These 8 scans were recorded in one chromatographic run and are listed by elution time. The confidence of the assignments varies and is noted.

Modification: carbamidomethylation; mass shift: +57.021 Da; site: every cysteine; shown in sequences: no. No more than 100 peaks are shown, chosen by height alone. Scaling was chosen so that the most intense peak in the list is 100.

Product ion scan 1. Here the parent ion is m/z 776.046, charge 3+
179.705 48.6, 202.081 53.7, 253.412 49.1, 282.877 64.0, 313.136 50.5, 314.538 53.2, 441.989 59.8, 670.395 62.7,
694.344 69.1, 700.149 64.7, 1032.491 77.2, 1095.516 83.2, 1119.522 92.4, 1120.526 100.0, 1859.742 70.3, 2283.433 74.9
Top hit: SNPSHLTELDLSGNDLQDSGVK
How sure: tentative
Ion assignments:
ion	m/z
y11 iso1	1120.526
y11	1119.522
y10	1032.491
b2	202.081

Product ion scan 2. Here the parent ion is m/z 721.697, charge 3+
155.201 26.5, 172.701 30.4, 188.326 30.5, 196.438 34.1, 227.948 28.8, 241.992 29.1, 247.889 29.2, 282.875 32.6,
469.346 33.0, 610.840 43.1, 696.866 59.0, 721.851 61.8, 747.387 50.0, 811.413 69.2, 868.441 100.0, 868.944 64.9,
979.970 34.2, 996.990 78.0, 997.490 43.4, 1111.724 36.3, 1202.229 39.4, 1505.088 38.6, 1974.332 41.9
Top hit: AVEQNQTGDAAYREALSLAR
How sure: fairly confident
Ion assignments:
ion	m/z
y16^2+	868.441
y18^2+	996.990
y15^2+	811.413
y16^2+ iso1	868.944
y13^2+	696.866
y14^2+	747.387
y18^2+ iso1	997.490
y11^2+	610.840

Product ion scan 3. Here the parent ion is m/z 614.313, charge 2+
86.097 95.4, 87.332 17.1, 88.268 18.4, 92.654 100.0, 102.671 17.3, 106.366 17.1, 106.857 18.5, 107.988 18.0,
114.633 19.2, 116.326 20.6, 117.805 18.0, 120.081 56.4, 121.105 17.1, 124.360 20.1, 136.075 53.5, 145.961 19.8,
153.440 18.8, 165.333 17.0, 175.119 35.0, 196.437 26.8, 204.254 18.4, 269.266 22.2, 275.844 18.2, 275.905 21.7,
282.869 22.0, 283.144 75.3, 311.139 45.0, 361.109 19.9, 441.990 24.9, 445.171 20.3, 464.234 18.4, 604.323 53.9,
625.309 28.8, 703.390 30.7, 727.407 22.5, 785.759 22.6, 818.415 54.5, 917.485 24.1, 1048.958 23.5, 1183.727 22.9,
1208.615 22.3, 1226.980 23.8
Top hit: YFVDVGAMAVR
How sure: confident
Ion assignments:
ion	m/z
a2	283.144
imm F	120.081
y8	818.415
y6	604.323
imm Y	136.075
b2	311.139
y1	175.119
y7	703.390
y9	917.485

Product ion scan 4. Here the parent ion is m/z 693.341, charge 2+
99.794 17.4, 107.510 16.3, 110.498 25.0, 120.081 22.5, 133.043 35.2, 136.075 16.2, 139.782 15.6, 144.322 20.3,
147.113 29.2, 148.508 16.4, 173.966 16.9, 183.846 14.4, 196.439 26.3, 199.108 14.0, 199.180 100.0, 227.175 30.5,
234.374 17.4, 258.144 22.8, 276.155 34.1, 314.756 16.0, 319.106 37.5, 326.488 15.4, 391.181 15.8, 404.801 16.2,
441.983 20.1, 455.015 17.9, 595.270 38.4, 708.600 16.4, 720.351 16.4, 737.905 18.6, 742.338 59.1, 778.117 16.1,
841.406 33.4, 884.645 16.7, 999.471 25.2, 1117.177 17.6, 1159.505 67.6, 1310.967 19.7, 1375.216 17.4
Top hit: IICSAVFGFDEK
How sure: confident
Ion assignments:
ion	m/z
a2	199.180
y10	1159.505
y6	742.338
y5	595.270
internal CSA	319.106
imm C(cam)	133.043
y2	276.155
y7	841.406
b2	227.175
y1	147.113
y9	999.471
y2-H2O	258.144
imm F	120.081
y3	391.181

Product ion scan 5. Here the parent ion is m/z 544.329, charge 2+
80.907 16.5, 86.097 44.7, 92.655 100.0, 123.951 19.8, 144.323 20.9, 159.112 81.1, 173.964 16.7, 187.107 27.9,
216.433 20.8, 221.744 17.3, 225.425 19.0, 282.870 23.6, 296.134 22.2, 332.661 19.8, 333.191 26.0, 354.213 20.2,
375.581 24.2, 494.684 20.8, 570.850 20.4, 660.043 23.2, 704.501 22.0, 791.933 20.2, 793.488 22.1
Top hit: SVISVGLVWK
How sure: tentative
Ion assignments:
ion	m/z
a2	159.112
imm L/I	86.097
b2	187.107
y2	333.191

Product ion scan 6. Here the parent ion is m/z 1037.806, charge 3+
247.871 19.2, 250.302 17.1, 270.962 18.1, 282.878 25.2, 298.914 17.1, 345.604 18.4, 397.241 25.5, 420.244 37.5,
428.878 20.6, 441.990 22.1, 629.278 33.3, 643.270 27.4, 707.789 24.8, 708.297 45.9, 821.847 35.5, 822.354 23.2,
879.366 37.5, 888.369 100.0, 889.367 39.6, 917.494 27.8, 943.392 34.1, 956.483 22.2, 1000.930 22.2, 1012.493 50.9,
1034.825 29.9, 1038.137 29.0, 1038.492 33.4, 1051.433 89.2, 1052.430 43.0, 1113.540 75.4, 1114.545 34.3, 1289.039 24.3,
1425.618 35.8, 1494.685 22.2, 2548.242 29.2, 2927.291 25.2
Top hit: (+42.01)-AADSRTEDYPHEIDDQLTGFDSSVSSVK
How sure: fairly confident
Ion assignments:
ion	m/z
b8	888.369
b9	1051.433
y11	1113.540
y10	1012.493
b9 iso1	1052.430
b8 iso1	889.367
b15^2+	879.366
y4	420.244
b14^2+	821.847
y11 iso1	1114.545
b16^2+	943.392
b11^2+	643.270
y26	2927.291
b12^2+	707.789
b14^2+ iso1	822.354

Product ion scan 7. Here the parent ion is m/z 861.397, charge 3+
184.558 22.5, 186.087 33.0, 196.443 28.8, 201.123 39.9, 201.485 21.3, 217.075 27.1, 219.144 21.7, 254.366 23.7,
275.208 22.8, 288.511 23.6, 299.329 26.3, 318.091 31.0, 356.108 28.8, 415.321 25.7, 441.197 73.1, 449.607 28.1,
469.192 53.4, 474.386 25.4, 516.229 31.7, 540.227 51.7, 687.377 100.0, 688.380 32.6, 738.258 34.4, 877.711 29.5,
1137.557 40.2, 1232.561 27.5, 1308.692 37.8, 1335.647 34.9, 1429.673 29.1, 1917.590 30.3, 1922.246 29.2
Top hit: (-17.03)-QEDLAVDSDVVQYTAYDPDTARK
How sure: tentative
Ion assignments:
ion	m/z
y6	687.377
a4	441.197
b4	469.192
b5	540.227
y10	1137.557
y6 iso1	688.380
internal DSD	318.091
b3	356.108

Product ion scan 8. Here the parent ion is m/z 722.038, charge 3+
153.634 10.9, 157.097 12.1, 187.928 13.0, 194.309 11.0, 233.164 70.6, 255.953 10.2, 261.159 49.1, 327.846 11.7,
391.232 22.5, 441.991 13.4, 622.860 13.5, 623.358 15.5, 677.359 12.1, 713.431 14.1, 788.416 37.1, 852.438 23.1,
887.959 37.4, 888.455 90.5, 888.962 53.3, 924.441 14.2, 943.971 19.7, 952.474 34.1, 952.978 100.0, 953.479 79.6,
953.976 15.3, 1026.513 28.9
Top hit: LFEAESQDLFRDIQSLPR
How sure: fairly confident
Ion assignments:
ion	m/z
a2	233.164
b2	261.159
y15^2+	887.959
y16^2+	952.474
y14^2+	852.438
y16-NH3^2+	943.971
y10^2+ iso1	623.358
y6	713.431
y10^2+	622.860

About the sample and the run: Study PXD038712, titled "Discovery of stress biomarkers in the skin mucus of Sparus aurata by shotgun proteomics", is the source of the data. Sample organism: Sparus aurata. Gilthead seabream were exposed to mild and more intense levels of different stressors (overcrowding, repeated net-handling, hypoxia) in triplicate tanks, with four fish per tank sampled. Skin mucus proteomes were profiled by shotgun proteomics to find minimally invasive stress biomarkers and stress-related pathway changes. Digestion: trypsin. Acquisition instrument: Q Exactive.